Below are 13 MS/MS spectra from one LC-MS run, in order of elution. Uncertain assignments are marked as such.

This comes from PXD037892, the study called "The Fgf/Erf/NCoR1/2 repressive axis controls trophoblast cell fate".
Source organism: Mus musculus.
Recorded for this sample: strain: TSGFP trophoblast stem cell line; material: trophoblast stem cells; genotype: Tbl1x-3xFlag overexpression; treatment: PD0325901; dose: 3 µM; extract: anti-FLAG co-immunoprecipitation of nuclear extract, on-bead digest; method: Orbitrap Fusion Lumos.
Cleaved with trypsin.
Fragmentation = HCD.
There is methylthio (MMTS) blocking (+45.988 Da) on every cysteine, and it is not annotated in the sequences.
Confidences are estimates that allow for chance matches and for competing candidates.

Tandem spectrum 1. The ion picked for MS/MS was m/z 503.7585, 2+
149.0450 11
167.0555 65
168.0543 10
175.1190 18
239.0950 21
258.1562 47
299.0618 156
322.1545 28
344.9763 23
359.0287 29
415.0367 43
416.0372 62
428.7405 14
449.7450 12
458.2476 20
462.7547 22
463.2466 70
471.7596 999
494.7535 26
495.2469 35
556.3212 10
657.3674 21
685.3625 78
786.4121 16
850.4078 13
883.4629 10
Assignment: RTGIQEM[Oxidation]R, fairly high
Molecular formula: C39H71N15O14S
Explained intensity: 69%
Precursor neutral mass: 1005.502 Da
Order not fixed by the main ion series: G3-Q5
Ions assigned: 175.1190 = y1 +R | 322.1545 = y2 +M[Oxidation] | 850.4078 = y7 | 258.1562 = b2 +RT | 556.3212 = b5 +GIQ | 685.3625 = b6 +E | 786.4121 = y7-CH4SO | 657.3674 = a6 | 471.7596 = precursor-CH4SO(2+) | 494.7535 = precursor-H2O(2+) | 495.2469 = precursor-NH3(2+)

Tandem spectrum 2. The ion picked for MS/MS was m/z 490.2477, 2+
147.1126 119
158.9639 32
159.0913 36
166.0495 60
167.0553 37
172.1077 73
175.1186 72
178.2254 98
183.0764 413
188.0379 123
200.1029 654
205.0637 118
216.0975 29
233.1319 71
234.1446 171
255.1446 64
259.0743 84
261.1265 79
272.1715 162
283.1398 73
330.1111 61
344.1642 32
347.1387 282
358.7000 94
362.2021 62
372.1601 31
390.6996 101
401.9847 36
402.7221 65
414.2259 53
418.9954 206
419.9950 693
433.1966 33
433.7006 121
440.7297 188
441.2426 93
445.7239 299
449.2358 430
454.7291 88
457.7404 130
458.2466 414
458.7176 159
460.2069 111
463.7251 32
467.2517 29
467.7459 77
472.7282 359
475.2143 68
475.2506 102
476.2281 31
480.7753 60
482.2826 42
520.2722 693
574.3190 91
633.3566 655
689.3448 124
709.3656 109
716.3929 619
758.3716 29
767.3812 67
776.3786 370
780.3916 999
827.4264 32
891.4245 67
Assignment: AQM[Oxidation]LASQSK, high
Molecular formula: C39H70N12O15S
Explained intensity: 59%
Precursor neutral mass: 978.481 Da
Order not fixed by the main ion series: none
Ions assigned: 147.1126 = y1 +K | 234.1446 = y2 +S | 362.2021 = y3 +Q | 449.2358 = y4 +S | 520.2722 = y5 +A | 633.3566 = y6 +L | 780.3916 = y7 +M[Oxidation] | 390.6996 = y7(2+) | 454.7291 = y8(2+) +Q | 200.1029 = b2 +AQ | 347.1387 = b3 +M[Oxidation] | 716.3929 = y7-CH4SO | 358.7000 = y7-CH4SO(2+) | 891.4245 = y8-NH3 | 445.7239 = y8-H2O(2+) | 183.0764 = b2-NH3 | 283.1398 = b3-CH4SO | 330.1111 = b3-NH3 | 172.1077 = a2 | 458.2466 = precursor-CH4SO(2+) | 216.0975 = internal SQ | 233.1319 = internal M[Oxidation]L-CO | 261.1265 = internal M[Oxidation]L

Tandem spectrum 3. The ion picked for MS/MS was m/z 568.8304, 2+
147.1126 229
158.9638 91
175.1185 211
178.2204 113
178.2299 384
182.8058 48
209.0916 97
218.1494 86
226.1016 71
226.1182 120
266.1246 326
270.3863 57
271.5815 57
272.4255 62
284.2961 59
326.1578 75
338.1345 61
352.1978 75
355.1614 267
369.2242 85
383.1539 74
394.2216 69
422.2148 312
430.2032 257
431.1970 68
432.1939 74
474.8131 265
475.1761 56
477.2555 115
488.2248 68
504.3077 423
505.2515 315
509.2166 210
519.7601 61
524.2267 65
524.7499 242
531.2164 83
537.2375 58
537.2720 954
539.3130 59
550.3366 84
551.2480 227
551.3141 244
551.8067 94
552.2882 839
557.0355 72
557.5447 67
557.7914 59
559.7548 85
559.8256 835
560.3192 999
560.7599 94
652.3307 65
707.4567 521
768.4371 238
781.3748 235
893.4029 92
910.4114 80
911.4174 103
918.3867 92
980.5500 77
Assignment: ESGRPIKPPR, fairly high
Molecular formula: C49H85N17O14
Explained intensity: 31%
Precursor neutral mass: 1135.646 Da
Order not fixed by the main ion series: S2-R4, P5-K7
Ions assigned: 175.1185 = y1 +R | 369.2242 = y3 +PP | 707.4567 = y6 +PIK | 504.3077 = y9(2+) +SGR | 430.2032 = b4 | 768.4371 = b7 +PIK | 352.1978 = y3-NH3 | 559.8256 = precursor-H2O(2+) | 560.3192 = precursor-NH3(2+)

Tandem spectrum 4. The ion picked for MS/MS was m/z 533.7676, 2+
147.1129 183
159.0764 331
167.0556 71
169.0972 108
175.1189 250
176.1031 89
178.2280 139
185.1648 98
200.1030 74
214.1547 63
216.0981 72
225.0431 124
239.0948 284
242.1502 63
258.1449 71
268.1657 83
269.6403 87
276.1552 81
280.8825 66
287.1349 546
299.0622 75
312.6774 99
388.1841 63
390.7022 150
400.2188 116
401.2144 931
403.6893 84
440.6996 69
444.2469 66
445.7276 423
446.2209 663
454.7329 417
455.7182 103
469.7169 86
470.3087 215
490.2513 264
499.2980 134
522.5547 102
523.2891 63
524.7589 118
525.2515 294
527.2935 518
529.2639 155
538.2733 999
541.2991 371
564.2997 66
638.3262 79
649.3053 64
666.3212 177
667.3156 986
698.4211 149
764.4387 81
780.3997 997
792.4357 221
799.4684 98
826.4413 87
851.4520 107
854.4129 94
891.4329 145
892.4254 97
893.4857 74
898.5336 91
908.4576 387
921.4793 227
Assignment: SAQLEHPER, high
Molecular formula: C44H71N15O16
Explained intensity: 64%
Precursor neutral mass: 1065.521 Da
Order not fixed by the main ion series: P7-E8
Ions assigned: 175.1189 = y1 +R | 401.2144 = y3 +PE | 538.2733 = y4 +H | 269.6403 = y4(2+) | 667.3156 = y5 +E | 780.3997 = y6 +L | 390.7022 = y6(2+) | 908.4576 = y7 +Q | 454.7329 = y7(2+) | 490.2513 = y8(2+) +A | 159.0764 = b2 +SA | 287.1349 = b3 +Q | 400.2188 = b4 +L | 529.2639 = b5 +E | 666.3212 = b6 +H | 891.4329 = y7-NH3 | 445.7276 = y7-H2O(2+) | 446.2209 = y7-NH3(2+) | 638.3262 = a6 | 524.7589 = precursor-H2O(2+) | 525.2515 = precursor-NH3(2+) | 200.1030 = internal AQ | 214.1547 = internal QL-CO | 242.1502 = internal QL

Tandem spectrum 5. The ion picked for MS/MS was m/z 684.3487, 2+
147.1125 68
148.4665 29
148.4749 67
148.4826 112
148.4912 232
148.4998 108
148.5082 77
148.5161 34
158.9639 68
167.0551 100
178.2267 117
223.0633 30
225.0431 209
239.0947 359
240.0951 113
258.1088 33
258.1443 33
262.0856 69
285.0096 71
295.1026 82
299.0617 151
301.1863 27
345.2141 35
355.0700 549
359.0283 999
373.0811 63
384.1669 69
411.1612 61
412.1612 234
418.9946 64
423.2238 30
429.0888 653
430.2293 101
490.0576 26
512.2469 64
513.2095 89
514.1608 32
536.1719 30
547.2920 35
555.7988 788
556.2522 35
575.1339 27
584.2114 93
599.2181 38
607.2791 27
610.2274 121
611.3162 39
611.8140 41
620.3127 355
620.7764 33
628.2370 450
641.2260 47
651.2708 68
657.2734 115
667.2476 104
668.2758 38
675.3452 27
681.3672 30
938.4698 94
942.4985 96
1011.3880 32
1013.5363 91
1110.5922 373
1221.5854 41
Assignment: GAEPASTRPAPGEK, fairly high
Molecular formula: C57H94N18O21
Explained intensity: 23%
Precursor neutral mass: 1366.683 Da
Order not fixed by the main ion series: G1-E3, S6-A10, P11-E13
Ions assigned: 147.1125 = y1 +K | 430.2293 = y4 +PGE | 942.4985 = y9 | 1013.5363 = y10 +A | 1110.5922 = y11 +P | 555.7988 = y11(2+) | 258.1088 = b3 +GAE | 938.4698 = b10 | 1221.5854 = b13 +PGE | 258.1443 = y2-H2O | 611.3162 = y12-H2O(2+) | 240.0951 = b3-H2O | 675.3452 = precursor-H2O(2+) | 611.8140 = y12-H2O(2+) isotope

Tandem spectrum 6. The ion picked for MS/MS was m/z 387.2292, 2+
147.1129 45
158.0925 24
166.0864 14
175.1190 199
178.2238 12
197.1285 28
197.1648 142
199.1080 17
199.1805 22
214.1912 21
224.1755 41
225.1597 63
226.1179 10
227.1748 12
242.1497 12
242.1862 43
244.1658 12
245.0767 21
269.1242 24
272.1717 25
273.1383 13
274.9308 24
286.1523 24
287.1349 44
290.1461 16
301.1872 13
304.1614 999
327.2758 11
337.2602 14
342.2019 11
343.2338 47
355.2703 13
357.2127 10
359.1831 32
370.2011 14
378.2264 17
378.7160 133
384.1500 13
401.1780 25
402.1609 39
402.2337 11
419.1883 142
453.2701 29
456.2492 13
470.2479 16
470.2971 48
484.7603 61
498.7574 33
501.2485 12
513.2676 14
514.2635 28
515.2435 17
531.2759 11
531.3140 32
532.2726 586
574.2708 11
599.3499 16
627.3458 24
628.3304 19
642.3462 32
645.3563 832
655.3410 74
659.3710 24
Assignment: AVSVIER, low
Precursor neutral mass: 772.444 Da
Ions assigned: 175.1190 = y1 +R | 304.1614 = y2 +E | 357.2127 = b4 | 470.2971 = b5 +I | 158.0925 = y1-NH3 | 286.1523 = y2-H2O | 287.1349 = y2-NH3 | 378.2264 = precursor-H2O(2+) | 378.7160 = precursor-NH3(2+) | 342.2019 = internal VIE

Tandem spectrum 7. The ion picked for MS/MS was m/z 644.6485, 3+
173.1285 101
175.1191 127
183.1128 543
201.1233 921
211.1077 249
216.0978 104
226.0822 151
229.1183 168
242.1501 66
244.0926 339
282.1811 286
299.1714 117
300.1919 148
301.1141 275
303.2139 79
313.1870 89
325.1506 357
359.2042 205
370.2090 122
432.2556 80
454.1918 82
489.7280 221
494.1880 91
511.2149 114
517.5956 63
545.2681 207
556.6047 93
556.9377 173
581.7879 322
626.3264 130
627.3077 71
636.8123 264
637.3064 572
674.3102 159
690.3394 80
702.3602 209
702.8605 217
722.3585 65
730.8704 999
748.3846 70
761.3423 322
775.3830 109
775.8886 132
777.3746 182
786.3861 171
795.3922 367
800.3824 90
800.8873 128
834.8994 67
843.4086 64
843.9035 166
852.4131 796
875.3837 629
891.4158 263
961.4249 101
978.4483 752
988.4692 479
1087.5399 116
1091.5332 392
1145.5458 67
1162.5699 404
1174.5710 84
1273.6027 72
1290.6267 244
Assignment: EVNEGIQALSNSEEERK, high
Molecular formula: C78H130N24O33
Explained intensity: 69%
Precursor neutral mass: 1930.924 Da
Order not fixed by the main ion series: E1-V2, R16-K17
Ions assigned: 303.2139 = y2 +RK | 432.2556 = y3 +E | 690.3394 = y5 +EE | 777.3746 = y6 +S | 891.4158 = y7 +N | 978.4483 = y8 +S | 489.7280 = y8(2+) | 1091.5332 = y9 +L | 1162.5699 = y10 +A | 581.7879 = y10(2+) | 1290.6267 = y11 +Q | 702.3602 = y12(2+) +I | 730.8704 = y13(2+) +G | 795.3922 = y14(2+) +E | 852.4131 = y15(2+) +N | 229.1183 = b2 +EV | 961.4249 = y8-NH3 | 1145.5458 = y10-NH3 | 1273.6027 = y11-NH3 | 636.8123 = y11-H2O(2+) | 637.3064 = y11-NH3(2+) | 722.3585 = y13-NH3(2+) | 786.3861 = y14-H2O(2+) | 843.4086 = y15-H2O(2+) | 843.9035 = y15-NH3(2+) | 211.1077 = b2-H2O | 325.1506 = b3-H2O | 454.1918 = b4-H2O | 511.2149 = b5-H2O | 201.1233 = a2 | 216.0978 = internal NE-CO | 226.0822 = internal NE-H2O | 242.1501 = internal IQ | 244.0926 = internal NE | 299.1714 = internal GIQ | 301.1141 = internal NEG | 313.1870 = internal IQA | 370.2090 = internal GIQA | 702.8605 = y12(2+) isotope

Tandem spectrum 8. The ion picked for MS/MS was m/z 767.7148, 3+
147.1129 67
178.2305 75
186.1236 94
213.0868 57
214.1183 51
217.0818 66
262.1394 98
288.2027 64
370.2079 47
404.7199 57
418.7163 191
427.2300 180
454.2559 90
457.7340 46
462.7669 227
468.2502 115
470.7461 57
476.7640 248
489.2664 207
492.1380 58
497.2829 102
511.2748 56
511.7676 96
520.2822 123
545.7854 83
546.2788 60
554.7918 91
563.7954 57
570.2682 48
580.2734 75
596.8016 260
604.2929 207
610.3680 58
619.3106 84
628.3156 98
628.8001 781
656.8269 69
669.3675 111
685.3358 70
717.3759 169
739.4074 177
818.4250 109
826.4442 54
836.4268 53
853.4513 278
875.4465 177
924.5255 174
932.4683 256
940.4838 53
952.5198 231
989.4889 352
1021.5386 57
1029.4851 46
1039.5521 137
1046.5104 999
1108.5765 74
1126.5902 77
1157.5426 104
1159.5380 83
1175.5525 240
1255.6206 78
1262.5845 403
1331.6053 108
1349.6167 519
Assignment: RKPDLENVSSEGGGGTLDNLDK, high
Molecular formula: C94H157N29O38
Explained intensity: 77%
Precursor neutral mass: 2300.123 Da
Order not fixed by the main ion series: R1-D4, N19-L20
Ions assigned: 147.1129 = y1 +K | 262.1394 = y2 +D | 489.2664 = y4 +NL | 604.2929 = y5 +D | 717.3759 = y6 +L | 818.4250 = y7 +T | 875.4465 = y8 +G | 932.4683 = y9 +G | 989.4889 = y10 +G | 1046.5104 = y11 +G | 1175.5525 = y12 +E | 1262.5845 = y13 +S | 1349.6167 = y14 +S | 497.2829 = b4 | 610.3680 = b5 +L | 739.4074 = b6 +E | 370.2079 = b6(2+) | 853.4513 = b7 +N | 427.2300 = b7(2+) | 952.5198 = b8 +V | 476.7640 = b8(2+) | 1039.5521 = b9 +S | 520.2822 = b9(2+) | 1126.5902 = b10 +S | 563.7954 = b10(2+) | 1255.6206 = b11 +E | 628.3156 = b11(2+) | 656.8269 = b12(2+) +G | 685.3358 = b13(2+) +G | 457.7340 = y9-H2O(2+) | 1029.4851 = y11-NH3 | 1157.5426 = y12-H2O | 1331.6053 = y14-H2O | 836.4268 = b7-NH3 | 418.7163 = b7-NH3(2+) | 468.2502 = b8-NH3(2+) | 1021.5386 = b9-H2O | 511.2748 = b9-H2O(2+) | 511.7676 = b9-NH3(2+) | 1108.5765 = b10-H2O | 554.7918 = b10-H2O(2+) | 619.3106 = b11-H2O(2+) | 924.5255 = a8 | 186.1236 = internal NV-CO | 213.0868 = internal PD | 214.1183 = internal NV | 217.0818 = internal SE

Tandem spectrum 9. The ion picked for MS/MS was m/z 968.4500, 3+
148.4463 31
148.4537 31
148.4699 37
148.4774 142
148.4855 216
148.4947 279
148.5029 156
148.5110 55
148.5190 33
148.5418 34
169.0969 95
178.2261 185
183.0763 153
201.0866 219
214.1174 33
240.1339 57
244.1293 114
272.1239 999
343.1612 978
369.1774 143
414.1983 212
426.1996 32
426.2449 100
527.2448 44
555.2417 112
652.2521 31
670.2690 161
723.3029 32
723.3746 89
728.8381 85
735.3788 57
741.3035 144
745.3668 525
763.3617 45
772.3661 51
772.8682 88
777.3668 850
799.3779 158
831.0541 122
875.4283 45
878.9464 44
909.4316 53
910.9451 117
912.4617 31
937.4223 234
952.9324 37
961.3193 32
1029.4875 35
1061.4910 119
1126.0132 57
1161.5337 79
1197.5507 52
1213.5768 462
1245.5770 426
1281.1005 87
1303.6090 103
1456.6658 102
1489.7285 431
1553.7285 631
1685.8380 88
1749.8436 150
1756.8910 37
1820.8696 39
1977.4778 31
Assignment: [Acetyl]-SAAAAPAAEGEDAPVPPSSEKEPEM[Oxidation]PGPR, fairly high
Molecular formula: C122H191N33O47S
Explained intensity: 75%
Precursor neutral mass: 2902.328 Da
Order not fixed by the main ion series: S1-A2, P6-A7, G10-D12, P14-V15, P17-E22, P23-M25, P26-R29
Ions assigned: 426.2449 = y4 | 799.3779 = y7 +PEM[Oxidation] | 1456.6658 = y13 | 728.8381 = y13(2+) | 1553.7285 = y14 +P | 777.3668 = y14(2+) | 1749.8436 = y16 +PV | 875.4283 = y16(2+) | 1820.8696 = y17 +A | 910.9451 = y17(2+) | 1061.4910 = y20(2+) +GED | 1126.0132 = y21(2+) +E | 1161.5337 = y22(2+) +A | 1245.5770 = y24(2+) +PA | 1281.1005 = y25(2+) +A | 201.0866 = b2 +[Acetyl]-SA | 272.1239 = b3 +A | 343.1612 = b4 +A | 414.1983 = b5 +A | 735.3788 = y7-CH4SO | 1489.7285 = y14-CH4SO | 745.3668 = y14-CH4SO(2+) | 1685.8380 = y16-CH4SO | 1756.8910 = y17-CH4SO | 878.9464 = y17-CH4SO(2+) | 1029.4875 = y20-CH4SO(2+) | 1213.5768 = y24-CH4SO(2+) | 183.0763 = b2-H2O | 244.1293 = a3 | 169.0969 = internal AP | 214.1174 = internal AAA | 240.1339 = internal AAP | 369.1774 = internal PAAE | 426.1996 = internal PAAEG | 555.2417 = internal PAAEGE

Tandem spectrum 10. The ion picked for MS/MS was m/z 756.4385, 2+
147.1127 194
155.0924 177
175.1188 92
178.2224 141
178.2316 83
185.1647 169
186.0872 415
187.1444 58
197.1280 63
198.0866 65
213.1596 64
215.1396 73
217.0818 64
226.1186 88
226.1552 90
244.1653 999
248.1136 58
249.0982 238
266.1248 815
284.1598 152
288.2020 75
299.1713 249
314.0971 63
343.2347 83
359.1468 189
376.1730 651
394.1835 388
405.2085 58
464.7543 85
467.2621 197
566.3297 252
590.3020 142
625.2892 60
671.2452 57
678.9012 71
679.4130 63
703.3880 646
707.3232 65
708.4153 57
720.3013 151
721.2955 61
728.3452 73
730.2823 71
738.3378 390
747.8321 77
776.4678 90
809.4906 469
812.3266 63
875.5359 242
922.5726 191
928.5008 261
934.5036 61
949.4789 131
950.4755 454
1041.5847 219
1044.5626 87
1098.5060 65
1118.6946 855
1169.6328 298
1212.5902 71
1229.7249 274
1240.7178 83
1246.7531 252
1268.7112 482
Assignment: HQQPVLPAGLQVPK, high
Molecular formula: C69H114N20O18
Explained intensity: 68%
Precursor neutral mass: 1510.862 Da
Order not fixed by the main ion series: H1-Q2, P4-V5, P7-G9
Ions assigned: 147.1127 = y1 +K | 244.1653 = y2 +P | 343.2347 = y3 +V | 809.4906 = y8 | 922.5726 = y9 +L | 1118.6946 = y11 +PV | 1246.7531 = y12 +Q | 266.1248 = b2 +HQ | 394.1835 = b3 +Q | 590.3020 = b5 +PV | 703.3880 = b6 +L | 928.5008 = b9 +PAG | 464.7543 = b9(2+) | 1041.5847 = b10 +L | 1169.6328 = b11 +Q | 1268.7112 = b12 +V | 226.1552 = y2-H2O | 1229.7249 = y12-NH3 | 248.1136 = b2-H2O | 249.0982 = b2-NH3 | 376.1730 = b3-H2O | 1240.7178 = a12 | 185.1647 = internal VL-CO | 197.1280 = internal PV | 213.1596 = internal VL | 226.1186 = internal QP | 299.1713 = internal GLQ | 467.2621 = internal PAGLQ | 566.3297 = internal PAGLQV

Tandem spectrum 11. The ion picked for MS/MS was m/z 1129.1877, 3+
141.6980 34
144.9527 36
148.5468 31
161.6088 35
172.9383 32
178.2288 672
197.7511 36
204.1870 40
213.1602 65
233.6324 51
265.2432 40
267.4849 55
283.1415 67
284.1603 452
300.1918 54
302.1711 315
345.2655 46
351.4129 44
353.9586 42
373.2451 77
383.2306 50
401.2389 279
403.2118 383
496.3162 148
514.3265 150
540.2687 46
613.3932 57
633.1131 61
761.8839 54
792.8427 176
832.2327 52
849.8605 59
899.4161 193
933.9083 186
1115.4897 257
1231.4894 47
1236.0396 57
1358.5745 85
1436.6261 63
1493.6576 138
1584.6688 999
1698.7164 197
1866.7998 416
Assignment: TSLVLVDTSSVSDTNPANPENESEGQSSHPMR, fairly high
Molecular formula: C137H221N41O57S
Explained intensity: 75%
Precursor neutral mass: 3384.541 Da
Order not fixed by the main ion series: T1-L3, D7-N15, P16-A17, P19-E20, N21-E22, S23-E24, G25-S28, P30-R32
Ions assigned: 403.2118 = y3 +PMR | 540.2687 = y4 +H | 899.4161 = y8 | 1115.4897 = y10 +SE | 1358.5745 = y12 +NE | 1584.6688 = y14 +PE | 792.8427 = y14(2+) | 1698.7164 = y15 +N | 849.8605 = y15(2+) | 1866.7998 = y17 +PA | 933.9083 = y17(2+) | 1436.6261 = y27(2+) | 302.1711 = b3 +TSL | 401.2389 = b4 +V | 514.3265 = b5 +L | 613.3932 = b6 +V | 284.1603 = b3-H2O | 383.2306 = b4-H2O | 496.3162 = b5-H2O | 373.2451 = a4 | 213.1602 = internal LV | 283.1415 = internal NPA | 300.1918 = internal SLV

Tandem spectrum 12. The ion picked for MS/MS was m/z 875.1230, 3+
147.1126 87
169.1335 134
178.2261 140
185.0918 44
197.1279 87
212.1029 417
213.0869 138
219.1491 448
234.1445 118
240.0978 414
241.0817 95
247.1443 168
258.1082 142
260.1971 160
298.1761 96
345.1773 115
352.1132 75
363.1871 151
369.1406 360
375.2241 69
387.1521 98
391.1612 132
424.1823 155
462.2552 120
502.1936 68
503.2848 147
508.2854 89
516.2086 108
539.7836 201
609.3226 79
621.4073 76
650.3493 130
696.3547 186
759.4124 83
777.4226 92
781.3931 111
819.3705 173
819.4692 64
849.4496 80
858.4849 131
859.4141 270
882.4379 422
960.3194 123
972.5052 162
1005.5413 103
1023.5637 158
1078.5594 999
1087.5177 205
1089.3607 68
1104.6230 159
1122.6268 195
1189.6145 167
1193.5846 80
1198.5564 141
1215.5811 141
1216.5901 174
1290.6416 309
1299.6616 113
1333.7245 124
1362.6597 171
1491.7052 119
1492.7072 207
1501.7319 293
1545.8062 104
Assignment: VFGPTIVAHTVPNPDPVTMFQDIK, high
Molecular formula: C121H187N29O34S
Explained intensity: 52%
Precursor neutral mass: 2622.347 Da
Order not fixed by the main ion series: V1-F2, G3-T10, P12-N13, P16-V17
Ions assigned: 147.1126 = y1 +K | 260.1971 = y2 +I | 375.2241 = y3 +D | 503.2848 = y4 +Q | 650.3493 = y5 +F | 781.3931 = y6 +M | 882.4379 = y7 +T | 1078.5594 = y9 +PV | 539.7836 = y9(2+) | 1193.5846 = y10 +D | 1290.6416 = y11 +P | 1501.7319 = y13 +PN | 247.1443 = b2 +VF | 1023.5637 = b10 | 1122.6268 = b11 +V | 1333.7245 = b13 +PN | 1545.8062 = b15 +PD | 1104.6230 = b11-H2O | 219.1491 = a2 | 169.1335 = internal VP-CO | 185.0918 = internal PD-CO | 197.1279 = internal VP | 212.1029 = internal PN | 213.0869 = internal PD | 298.1761 = internal TVP | 391.1612 = internal FQD | 424.1823 = internal PNPD

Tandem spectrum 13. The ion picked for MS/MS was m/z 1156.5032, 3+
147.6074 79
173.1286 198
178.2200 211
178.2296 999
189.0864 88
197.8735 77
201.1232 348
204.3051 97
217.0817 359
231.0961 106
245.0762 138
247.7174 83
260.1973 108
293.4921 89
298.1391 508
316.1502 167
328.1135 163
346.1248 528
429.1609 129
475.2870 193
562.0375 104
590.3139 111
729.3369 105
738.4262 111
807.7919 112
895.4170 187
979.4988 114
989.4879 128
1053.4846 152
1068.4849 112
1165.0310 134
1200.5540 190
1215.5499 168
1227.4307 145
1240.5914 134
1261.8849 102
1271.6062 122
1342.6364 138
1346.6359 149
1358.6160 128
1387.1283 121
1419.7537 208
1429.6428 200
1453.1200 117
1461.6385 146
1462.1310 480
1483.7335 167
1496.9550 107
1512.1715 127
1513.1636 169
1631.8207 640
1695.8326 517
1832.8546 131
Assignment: VTDETSGCSLTCAQFHPDGLIFGTGTM[Oxidation]DSQIK, fairly high
Molecular formula: C144H227N37O52S5
Explained intensity: 55%
Precursor neutral mass: 3466.488 Da
Order not fixed by the main ion series: V1-T2, S6-S9, L10-H16, P17-D18, G19-I21, G23-T24, G25-M27, S29-Q30, I31-K32
Ions assigned: 260.1973 = y2 +IK | 475.2870 = y4 +SQ | 590.3139 = y5 +D | 895.4170 = y8 +GTM[Oxidation] | 1053.4846 = y10 +GT | 1200.5540 = y11 +F | 1483.7335 = y14 +GLI | 1695.8326 = y16 +PD | 1271.6062 = y23(2+) | 1461.6385 = y27(2+) | 1512.1715 = y28(2+) +T | 201.1232 = b2 +VT | 316.1502 = b3 +D | 989.4879 = y10-CH4SO | 1419.7537 = y14-CH4SO | 1631.8207 = y16-CH4SO | 1429.6428 = y27-CH4SO(2+) | 1453.1200 = y27-NH3(2+) | 298.1391 = b3-H2O | 173.1286 = a2 | 328.1135 = internal TDE-H2O | 346.1248 = internal TDE | 1462.1310 = y27(2+) isotope